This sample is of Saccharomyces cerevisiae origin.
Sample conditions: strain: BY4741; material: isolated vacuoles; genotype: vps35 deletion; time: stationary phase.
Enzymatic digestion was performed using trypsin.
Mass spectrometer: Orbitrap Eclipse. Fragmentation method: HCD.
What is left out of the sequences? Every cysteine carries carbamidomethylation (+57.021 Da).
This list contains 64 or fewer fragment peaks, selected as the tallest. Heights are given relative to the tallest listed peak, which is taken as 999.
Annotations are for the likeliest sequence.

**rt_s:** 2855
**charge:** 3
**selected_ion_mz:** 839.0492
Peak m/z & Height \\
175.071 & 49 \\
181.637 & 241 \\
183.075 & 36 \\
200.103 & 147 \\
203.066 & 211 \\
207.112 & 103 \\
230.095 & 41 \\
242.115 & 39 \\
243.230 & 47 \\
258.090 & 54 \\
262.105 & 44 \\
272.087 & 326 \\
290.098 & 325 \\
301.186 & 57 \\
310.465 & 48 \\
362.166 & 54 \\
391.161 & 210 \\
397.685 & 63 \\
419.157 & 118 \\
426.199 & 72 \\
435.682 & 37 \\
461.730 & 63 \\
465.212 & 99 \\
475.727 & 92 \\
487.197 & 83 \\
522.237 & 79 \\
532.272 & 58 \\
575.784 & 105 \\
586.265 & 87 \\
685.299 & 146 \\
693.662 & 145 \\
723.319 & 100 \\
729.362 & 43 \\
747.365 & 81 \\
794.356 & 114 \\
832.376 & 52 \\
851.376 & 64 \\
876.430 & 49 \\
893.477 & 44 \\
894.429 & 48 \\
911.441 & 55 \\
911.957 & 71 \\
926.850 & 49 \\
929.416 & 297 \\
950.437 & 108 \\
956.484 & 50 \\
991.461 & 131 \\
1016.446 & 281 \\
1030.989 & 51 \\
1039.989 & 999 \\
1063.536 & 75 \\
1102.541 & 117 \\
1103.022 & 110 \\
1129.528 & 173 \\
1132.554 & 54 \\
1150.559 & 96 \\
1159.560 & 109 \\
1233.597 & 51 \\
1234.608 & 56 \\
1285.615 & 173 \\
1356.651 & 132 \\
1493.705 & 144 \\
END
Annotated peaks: 465.212 y(4), 522.237 y(5) +G, 685.299 y(6) +Y, 832.376 y(7) +F, 929.416 y(8) +P, 1016.446 y(9) +S, 1129.528 y(10) +I, 1285.615 y(12) +GV, 1356.651 y(13) +A, 1493.705 y(14) +H, 747.365 y(14)++, 911.441 y(18)++, 991.461 y(19)++ +C, 1039.989 y(20)++ +P, 203.066 b(2) +SD, 290.098 b(3) +S, 391.161 y(3)-NH3, 1030.989 y(20)-H2O++, 272.087 b(3)-H2O, 419.157 b(4)-H2O, 175.071 a(2), 262.105 a(3), 230.095 internal-PC-CO, 258.090 internal-PC, 487.197 internal-PCASA, 586.265 internal-PCASAV
Ranked matches: {"SDSFPCASAVHAGVISPFYGGCTK": "99%"}
Elemental formula: C110H163N29O35S2 | Error: -2.0 ppm | Matched intensity: 61% | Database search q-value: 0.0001 | Protein match: Uncharacterized protein YIL067C (YIL067C, P40514) | Protein positions: 243-266 | Neutral mass: 2514.126 Da | Residues whose order the peaks leave open: S1-D2, A7-V10, G13-V14, G21-K24